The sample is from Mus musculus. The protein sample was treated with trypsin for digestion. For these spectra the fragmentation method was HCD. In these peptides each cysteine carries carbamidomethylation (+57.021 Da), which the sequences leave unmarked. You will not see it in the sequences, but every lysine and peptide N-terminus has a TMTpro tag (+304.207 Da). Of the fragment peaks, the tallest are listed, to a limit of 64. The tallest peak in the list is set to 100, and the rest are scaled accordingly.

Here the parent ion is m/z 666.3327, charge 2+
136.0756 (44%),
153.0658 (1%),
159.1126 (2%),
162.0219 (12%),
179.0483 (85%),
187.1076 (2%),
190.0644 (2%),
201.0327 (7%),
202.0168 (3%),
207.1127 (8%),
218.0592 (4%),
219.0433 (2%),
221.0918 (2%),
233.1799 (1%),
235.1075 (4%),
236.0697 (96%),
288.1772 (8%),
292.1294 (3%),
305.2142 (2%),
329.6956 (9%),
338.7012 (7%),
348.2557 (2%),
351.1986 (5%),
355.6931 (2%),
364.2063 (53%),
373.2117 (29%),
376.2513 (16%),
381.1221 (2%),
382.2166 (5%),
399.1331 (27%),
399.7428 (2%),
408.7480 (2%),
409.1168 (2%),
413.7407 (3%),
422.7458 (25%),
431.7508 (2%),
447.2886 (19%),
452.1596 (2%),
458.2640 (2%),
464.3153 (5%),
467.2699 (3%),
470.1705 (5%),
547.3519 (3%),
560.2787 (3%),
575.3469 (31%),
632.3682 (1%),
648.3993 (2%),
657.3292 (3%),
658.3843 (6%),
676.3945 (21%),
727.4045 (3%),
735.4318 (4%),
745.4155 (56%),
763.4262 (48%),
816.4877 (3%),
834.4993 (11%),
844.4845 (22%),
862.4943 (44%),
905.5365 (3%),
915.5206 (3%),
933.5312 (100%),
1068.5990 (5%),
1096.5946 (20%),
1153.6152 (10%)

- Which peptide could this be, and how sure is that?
  AAQTSVAYGC
ID confidence: 0.99

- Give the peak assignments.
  [(136.0756, "imm(Y)"), (159.1126, "internal SV-CO"), (179.0483, "y1"), (187.1076, "internal SV"), (207.1127, "internal AY-CO"), (218.0592, "y2-H2O"), (221.0918, "internal YG"), (235.1075, "internal AY"), (236.0697, "y2"), (292.1294, "internal AYG"), (305.2142, "intact tag"), (348.2557, "a1"), (376.2513, "b1"), (381.1221, "y3-H2O"), (399.1331, "y3"), (447.2886, "b2"), (452.1596, "y4-H2O"), (470.1705, "y4"), (547.3519, "a3"), (575.3469, "b3"), (648.3993, "a4"), (657.3292, "precursor-H2O^2"), (658.3843, "b4-H2O"), (676.3945, "b4"), (735.4318, "a5"), (745.4155, "b5-H2O"), (763.4262, "b5"), (834.4993, "a6"), (844.4845, "b6-H2O"), (862.4943, "b6"), (905.5365, "a7"), (915.5206, "b7-H2O"), (933.5312, "b7"), (1068.5990, "a8"), (1096.5946, "b8"), (1153.6152, "b9")]

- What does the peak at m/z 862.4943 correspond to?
  The signal at m/z 862.4943 corresponds to b6, namely the first 6 residues (AAQTSV), charge 1+.